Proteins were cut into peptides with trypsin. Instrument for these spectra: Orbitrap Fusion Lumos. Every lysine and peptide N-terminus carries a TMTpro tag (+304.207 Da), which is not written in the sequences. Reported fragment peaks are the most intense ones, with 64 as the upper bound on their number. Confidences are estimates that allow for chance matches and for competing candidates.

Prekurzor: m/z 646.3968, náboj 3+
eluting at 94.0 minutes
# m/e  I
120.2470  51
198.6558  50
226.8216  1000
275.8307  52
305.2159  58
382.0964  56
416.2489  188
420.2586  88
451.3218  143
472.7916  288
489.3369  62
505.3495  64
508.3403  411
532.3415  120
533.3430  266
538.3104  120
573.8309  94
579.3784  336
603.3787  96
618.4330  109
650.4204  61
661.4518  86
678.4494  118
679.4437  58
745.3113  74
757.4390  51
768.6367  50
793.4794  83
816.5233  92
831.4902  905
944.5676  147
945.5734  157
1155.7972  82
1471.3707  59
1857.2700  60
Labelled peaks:
451.3218 → y1 +K
508.3403 → y2 +G
579.3784 → y3 +A
678.4494 → y4 +V
489.3369 → b2 +AL
603.3787 → b4 +GG
831.4902 → b6 +LD
944.5676 → b7 +I
305.2159 → intact tag
945.5734 → b7 iso1
Call: ALGGLDIMALVAGK
Confidence in the match: 99%
Alternative assignments: nothing close
PTMs: only the fixed ones | Calculated monoisotopic mass: 1936.1676 Da | Mass error: +0.5 ppm | Cleavages seen: 8 of 13 | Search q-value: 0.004 | Neutral mass: 1936.169 Da